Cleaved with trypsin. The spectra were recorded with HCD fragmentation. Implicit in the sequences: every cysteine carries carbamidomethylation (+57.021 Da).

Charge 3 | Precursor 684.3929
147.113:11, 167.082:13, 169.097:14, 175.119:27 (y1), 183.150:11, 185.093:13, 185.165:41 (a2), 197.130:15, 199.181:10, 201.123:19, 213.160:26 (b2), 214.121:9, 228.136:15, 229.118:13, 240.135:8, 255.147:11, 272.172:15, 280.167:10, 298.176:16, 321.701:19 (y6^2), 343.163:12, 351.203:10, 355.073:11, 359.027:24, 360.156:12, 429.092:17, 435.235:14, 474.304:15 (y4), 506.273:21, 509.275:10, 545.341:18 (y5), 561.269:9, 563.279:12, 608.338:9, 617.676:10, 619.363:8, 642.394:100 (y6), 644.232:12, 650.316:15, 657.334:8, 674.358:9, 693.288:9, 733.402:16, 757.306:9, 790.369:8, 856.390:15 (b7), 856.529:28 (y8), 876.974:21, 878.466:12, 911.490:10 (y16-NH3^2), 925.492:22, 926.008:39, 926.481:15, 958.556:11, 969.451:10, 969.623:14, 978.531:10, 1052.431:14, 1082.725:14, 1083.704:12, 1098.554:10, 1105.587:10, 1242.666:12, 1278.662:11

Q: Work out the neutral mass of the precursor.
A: By the relation M = (m/z − 1.00728) × 3, M is 2050.157 Da.

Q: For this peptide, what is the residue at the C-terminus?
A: The residue is arginine (R).

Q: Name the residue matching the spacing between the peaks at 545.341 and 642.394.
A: With a residue mass of 97.053, proline (P) matches the gap of 97.053.

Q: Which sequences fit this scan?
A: IVEFDDHILITIPALSVR
Posterior probability: 0.99
Close rivals: none in contention

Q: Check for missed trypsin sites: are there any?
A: Zero missed sites.